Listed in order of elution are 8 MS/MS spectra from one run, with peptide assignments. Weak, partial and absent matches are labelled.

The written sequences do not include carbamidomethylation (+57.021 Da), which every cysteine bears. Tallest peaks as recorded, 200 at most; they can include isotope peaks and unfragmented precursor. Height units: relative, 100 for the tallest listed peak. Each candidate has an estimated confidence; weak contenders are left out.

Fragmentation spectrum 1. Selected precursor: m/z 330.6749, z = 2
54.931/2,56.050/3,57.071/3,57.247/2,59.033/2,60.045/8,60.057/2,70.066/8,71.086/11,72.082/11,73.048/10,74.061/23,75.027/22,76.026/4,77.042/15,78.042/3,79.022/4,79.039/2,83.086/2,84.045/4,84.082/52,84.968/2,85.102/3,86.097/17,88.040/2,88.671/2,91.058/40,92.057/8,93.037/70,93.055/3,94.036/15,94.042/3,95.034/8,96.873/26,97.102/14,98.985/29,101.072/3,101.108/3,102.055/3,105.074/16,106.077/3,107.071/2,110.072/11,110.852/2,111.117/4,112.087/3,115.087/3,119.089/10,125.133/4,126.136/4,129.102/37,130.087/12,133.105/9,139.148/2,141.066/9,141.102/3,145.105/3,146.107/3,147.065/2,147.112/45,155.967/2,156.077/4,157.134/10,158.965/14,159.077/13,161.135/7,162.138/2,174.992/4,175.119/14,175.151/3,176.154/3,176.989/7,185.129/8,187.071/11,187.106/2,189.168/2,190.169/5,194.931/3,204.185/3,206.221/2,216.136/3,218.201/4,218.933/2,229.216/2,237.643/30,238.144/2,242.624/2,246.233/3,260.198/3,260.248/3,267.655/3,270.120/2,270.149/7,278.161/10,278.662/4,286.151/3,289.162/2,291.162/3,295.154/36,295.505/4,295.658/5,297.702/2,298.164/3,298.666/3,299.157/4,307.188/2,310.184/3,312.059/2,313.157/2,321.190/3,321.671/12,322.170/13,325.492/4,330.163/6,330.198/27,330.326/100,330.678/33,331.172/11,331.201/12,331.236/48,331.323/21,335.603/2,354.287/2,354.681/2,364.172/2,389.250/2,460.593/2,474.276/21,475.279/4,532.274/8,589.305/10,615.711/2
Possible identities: none found
Observed mass: 659.335 Da

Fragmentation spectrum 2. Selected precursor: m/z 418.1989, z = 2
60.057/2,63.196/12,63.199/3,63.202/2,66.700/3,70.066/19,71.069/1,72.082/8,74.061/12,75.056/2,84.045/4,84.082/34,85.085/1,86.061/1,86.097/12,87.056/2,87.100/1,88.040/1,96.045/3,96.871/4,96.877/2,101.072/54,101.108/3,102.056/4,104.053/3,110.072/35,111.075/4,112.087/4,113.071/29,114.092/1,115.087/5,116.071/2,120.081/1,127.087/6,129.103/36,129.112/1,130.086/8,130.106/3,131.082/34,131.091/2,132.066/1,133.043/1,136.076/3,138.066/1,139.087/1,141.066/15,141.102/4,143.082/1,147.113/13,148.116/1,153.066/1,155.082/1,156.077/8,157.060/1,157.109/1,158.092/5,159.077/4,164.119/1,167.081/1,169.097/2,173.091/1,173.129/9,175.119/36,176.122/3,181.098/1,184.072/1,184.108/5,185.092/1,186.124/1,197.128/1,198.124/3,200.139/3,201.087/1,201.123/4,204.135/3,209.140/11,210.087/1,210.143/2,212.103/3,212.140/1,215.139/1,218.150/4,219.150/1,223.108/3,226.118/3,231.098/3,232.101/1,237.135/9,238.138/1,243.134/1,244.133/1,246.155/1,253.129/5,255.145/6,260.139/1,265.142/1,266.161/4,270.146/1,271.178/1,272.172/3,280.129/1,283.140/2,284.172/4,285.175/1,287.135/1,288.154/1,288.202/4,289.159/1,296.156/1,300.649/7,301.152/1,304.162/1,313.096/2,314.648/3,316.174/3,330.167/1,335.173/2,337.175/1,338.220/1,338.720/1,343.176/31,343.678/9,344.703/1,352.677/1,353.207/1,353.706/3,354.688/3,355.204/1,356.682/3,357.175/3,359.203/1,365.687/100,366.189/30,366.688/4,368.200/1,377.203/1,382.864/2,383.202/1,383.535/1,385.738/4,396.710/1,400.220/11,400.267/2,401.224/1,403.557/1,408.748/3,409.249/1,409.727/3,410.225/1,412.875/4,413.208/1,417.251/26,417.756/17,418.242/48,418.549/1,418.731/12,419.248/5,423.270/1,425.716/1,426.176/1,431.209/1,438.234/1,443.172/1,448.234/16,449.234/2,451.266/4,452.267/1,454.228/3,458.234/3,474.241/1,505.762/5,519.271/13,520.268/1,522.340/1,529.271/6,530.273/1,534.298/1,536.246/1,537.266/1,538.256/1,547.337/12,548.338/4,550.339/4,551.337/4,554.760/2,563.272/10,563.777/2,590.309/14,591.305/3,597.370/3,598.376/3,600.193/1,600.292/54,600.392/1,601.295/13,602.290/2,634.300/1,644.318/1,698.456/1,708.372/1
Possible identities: unassigned
Observed mass: 834.383 Da

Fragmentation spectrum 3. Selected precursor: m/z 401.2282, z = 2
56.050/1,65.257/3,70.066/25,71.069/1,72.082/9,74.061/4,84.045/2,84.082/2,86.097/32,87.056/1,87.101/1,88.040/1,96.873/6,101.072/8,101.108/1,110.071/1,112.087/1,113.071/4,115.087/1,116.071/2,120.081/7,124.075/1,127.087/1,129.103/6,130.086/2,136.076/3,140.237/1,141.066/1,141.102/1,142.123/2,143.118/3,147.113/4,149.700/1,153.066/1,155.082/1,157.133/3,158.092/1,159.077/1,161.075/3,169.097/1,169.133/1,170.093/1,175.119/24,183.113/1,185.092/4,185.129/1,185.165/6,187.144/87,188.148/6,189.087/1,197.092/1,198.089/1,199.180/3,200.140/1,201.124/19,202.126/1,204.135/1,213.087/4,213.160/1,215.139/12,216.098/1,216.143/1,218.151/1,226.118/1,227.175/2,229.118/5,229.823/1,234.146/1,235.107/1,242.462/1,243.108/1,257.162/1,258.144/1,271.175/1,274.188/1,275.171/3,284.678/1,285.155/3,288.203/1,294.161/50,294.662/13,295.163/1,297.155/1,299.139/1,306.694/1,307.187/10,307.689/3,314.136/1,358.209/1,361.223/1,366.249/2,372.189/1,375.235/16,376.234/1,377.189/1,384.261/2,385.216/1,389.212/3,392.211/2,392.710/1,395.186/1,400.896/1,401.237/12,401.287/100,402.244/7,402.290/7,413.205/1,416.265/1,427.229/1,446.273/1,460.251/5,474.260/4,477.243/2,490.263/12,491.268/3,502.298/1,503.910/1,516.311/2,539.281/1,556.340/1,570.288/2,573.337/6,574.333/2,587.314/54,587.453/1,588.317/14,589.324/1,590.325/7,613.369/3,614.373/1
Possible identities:
1. DLLANQK, favoured
Observed mass: 800.442 Da
Ions assigned: 84.045: imm Q-NH3, 84.082: imm K-NH3, 86.097: imm L/I, 87.056: imm N, 87.101: imm L/I 13C, 88.040: a1, 101.072: imm Q, 101.108: imm K, 129.103: y1-H2O, 130.086: y1-NH3, 147.113: y1, 201.124: a2, 202.126: a2 13C, 229.118: b2, 257.162: y2-H2O, 258.144: y2-NH3, 275.171: y2, 372.189: y3-NH3, 389.212: y3, 460.251: y4, 573.337: y5

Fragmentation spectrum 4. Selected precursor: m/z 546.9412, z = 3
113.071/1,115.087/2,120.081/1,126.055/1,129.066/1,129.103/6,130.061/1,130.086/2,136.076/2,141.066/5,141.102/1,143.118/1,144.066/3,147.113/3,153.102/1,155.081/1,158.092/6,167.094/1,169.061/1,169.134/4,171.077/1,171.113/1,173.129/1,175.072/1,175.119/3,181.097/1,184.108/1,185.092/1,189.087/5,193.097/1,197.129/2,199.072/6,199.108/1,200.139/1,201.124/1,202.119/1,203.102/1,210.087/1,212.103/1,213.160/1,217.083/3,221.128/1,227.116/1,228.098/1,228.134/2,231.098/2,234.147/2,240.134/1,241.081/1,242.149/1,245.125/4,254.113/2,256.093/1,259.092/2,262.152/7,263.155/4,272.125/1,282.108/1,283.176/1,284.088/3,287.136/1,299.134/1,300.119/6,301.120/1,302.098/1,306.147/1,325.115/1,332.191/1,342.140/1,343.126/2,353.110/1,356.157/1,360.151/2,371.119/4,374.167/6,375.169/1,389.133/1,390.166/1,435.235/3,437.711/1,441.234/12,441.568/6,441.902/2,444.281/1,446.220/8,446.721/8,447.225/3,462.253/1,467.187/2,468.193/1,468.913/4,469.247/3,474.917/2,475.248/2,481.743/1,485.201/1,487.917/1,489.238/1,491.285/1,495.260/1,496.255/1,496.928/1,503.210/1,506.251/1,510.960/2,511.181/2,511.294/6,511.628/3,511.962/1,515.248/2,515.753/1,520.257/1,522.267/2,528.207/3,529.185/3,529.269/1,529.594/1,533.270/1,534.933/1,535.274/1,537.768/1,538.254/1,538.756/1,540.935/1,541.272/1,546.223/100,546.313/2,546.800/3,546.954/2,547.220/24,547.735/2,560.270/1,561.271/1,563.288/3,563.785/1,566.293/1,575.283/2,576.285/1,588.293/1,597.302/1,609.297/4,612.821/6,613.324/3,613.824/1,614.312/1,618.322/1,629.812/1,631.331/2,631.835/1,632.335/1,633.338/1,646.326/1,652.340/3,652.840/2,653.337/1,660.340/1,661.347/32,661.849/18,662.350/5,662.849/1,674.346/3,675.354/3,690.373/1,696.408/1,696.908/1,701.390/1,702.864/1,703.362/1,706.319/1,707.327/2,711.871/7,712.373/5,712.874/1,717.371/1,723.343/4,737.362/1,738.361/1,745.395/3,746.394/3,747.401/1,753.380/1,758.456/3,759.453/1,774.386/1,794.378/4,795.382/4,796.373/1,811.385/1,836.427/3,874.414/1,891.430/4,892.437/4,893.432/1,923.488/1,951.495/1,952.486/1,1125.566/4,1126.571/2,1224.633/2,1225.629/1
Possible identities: unknown
Observed mass: 1637.802 Da

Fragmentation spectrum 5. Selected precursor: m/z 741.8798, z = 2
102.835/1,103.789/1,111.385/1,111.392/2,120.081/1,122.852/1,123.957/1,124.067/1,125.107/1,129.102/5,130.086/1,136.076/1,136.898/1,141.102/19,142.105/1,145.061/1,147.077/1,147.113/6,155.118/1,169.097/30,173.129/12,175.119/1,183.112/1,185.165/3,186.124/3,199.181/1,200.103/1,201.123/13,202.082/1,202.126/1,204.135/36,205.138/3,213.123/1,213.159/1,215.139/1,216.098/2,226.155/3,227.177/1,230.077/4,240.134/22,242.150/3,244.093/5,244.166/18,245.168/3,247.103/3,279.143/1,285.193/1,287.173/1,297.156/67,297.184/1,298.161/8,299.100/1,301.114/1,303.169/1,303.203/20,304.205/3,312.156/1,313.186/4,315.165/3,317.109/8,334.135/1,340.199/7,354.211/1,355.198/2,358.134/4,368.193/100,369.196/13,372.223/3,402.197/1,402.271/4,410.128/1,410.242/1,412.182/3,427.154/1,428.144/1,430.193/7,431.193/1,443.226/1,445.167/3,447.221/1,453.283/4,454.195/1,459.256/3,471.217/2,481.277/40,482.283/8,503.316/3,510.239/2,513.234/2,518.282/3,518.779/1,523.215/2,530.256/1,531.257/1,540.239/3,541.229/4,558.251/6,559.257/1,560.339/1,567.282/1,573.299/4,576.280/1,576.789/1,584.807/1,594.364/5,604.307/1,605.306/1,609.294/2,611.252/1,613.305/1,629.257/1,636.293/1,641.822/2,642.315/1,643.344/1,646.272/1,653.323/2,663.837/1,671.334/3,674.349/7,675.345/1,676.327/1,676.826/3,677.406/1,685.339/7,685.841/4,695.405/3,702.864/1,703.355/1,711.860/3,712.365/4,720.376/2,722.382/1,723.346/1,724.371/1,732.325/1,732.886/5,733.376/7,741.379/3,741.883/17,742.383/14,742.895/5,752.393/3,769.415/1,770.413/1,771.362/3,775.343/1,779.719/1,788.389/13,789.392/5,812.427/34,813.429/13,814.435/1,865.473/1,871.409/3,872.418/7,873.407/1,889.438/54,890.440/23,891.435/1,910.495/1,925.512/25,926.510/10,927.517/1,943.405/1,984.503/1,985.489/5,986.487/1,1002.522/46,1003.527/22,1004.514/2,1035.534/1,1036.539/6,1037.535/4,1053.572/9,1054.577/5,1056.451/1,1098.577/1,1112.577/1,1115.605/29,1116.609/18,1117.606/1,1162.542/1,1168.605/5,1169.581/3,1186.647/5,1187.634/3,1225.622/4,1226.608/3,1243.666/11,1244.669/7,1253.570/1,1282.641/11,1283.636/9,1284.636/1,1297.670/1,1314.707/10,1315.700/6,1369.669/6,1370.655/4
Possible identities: unknown
Observed mass: 1481.745 Da

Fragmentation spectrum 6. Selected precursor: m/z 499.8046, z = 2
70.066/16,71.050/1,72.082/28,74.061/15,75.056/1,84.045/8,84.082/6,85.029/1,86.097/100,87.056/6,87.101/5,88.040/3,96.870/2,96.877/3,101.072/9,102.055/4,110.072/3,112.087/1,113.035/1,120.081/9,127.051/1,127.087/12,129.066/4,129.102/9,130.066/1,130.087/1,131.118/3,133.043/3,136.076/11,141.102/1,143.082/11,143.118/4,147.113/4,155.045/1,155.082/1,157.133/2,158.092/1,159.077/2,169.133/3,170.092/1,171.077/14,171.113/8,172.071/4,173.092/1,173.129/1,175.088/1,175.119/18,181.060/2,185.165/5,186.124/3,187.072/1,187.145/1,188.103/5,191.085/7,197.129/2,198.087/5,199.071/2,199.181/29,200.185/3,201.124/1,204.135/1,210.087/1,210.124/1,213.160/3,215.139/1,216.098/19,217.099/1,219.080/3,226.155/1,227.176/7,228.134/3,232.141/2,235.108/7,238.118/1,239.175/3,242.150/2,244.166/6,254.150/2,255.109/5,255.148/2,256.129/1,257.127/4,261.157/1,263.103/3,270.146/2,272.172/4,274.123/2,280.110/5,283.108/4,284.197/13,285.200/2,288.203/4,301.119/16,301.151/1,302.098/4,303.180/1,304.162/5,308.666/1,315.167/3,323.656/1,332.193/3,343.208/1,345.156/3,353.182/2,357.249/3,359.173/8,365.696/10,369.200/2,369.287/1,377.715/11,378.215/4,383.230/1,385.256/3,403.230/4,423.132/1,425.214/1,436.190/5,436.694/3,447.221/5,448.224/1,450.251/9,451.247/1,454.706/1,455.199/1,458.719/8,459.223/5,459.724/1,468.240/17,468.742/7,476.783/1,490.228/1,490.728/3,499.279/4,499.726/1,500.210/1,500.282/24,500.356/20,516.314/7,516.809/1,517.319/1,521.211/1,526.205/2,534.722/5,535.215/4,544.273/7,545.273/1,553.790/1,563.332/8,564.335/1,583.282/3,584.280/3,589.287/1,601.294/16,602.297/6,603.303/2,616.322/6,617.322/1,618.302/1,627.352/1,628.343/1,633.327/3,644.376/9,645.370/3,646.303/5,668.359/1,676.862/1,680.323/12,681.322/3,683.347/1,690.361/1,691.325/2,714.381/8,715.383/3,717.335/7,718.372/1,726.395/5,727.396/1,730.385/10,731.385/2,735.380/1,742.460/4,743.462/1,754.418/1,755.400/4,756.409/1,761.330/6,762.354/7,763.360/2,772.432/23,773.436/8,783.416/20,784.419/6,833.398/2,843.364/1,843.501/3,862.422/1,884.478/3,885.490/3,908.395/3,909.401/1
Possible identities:
1. LIQQLVER, probable
Modified residues: none | Error: +2.6 ppm | Observed mass: 997.595 Da
Ions assigned: 72.082: imm V, 84.045: imm E-H2O, 86.097: imm L/I, 87.101: imm L/I 13C, 101.072: imm Q, 102.055: imm E, 112.087: imm R-NH3, 158.092: y1-NH3, 175.119: y1, 199.181: a2, 200.185: a2 13C, 227.176: b2, 304.162: y2, 377.715: y6-H2O^2+, 378.215: y6-H2O^2+ 13C, 403.230: y3, 516.314: y4, 517.319: y4 13C, 627.352: y5-NH3, 644.376: y5, 754.418: y6-H2O, 755.400: y6-NH3, 756.409: y6-NH3 13C, 772.432: y6, 773.436: y6 13C

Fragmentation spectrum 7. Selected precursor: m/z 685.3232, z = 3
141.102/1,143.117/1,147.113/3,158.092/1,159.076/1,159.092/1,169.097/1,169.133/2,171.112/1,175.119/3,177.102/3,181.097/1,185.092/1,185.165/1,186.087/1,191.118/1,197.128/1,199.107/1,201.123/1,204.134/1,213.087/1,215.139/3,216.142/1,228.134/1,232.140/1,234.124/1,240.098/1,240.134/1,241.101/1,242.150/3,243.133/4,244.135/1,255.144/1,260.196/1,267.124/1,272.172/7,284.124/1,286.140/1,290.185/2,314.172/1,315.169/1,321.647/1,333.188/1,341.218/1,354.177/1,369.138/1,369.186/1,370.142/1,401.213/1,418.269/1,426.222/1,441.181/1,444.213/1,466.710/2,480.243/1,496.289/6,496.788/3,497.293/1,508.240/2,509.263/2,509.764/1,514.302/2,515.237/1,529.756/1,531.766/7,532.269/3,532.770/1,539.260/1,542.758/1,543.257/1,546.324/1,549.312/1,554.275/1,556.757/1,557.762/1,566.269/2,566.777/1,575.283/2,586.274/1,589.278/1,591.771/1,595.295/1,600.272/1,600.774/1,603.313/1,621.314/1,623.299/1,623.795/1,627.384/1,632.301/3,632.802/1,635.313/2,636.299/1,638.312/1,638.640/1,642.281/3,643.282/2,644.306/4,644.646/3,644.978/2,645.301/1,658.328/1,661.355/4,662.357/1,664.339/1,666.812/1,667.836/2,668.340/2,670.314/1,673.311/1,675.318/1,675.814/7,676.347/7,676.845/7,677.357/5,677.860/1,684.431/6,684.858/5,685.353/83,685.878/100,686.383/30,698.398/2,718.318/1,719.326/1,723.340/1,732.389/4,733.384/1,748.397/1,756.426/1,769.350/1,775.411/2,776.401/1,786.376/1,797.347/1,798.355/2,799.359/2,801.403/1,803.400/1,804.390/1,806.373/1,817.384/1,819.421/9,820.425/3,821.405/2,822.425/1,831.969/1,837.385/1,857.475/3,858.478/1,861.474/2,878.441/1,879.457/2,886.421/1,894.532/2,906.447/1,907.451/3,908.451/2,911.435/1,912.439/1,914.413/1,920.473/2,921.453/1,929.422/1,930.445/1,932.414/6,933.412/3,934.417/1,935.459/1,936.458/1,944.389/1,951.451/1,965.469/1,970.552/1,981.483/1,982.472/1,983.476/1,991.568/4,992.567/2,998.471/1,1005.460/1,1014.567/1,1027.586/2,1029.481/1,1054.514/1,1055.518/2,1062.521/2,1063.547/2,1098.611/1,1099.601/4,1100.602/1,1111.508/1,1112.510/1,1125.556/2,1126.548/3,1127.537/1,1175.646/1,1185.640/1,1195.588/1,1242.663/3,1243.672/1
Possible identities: no reliable match
Observed mass: 2052.948 Da
A peptide near this m/z would explain some peaks: KGSAGITELLEPR, charge 2, m/z 685.89; its peaks: 175.119: y1, 272.172: y2, 401.213: b5, 514.302: b6, 627.384: y5, 756.426: y6, 857.475: b9, 970.552: b10, 1098.611: y10, 1099.601: b11, 1185.640: y11, 1242.663: y12

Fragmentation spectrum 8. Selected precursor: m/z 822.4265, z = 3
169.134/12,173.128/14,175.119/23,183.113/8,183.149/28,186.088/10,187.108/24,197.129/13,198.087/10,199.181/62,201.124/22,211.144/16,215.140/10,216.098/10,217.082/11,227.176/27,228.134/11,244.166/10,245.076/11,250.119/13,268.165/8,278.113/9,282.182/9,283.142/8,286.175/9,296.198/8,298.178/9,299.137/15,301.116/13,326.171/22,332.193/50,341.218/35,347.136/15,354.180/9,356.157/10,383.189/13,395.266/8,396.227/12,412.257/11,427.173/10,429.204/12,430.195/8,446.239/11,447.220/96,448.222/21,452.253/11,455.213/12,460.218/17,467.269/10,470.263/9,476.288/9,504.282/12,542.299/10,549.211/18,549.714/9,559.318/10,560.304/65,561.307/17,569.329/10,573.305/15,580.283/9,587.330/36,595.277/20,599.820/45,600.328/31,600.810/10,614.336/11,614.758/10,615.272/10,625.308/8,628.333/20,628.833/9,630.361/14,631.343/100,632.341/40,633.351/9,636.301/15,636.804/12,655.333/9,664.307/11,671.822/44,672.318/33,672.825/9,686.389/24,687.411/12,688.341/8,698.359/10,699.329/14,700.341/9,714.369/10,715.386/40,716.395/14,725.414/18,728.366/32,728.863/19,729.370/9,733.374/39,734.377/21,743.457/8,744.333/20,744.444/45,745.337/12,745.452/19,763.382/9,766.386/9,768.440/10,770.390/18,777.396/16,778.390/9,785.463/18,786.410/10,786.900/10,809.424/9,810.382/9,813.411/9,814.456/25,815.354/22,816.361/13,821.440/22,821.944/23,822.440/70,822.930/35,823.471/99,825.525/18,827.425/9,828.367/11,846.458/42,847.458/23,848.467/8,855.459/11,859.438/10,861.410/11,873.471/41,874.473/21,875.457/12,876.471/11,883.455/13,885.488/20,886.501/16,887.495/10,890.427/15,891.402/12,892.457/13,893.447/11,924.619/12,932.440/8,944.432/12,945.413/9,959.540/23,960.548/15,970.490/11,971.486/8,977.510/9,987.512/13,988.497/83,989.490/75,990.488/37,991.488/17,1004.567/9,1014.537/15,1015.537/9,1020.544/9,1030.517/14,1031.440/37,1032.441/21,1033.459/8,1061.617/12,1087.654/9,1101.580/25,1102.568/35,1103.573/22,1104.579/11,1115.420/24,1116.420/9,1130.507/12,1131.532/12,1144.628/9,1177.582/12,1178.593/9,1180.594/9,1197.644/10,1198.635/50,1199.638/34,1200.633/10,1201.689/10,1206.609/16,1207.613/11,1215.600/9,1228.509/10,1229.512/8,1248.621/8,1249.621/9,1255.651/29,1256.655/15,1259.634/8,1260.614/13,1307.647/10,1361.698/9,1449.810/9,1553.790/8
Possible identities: none found
Observed mass: 2464.258 Da

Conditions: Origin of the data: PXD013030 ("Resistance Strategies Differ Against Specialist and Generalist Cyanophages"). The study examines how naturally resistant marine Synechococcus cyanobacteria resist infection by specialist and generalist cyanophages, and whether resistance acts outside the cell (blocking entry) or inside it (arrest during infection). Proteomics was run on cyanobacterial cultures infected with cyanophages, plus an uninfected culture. Sample details: organism: Synechococcus; treatment: cyanophage infection. Proteins were proteolysed with trypsin. MS instrument: Q Exactive | fragmentation: HCD.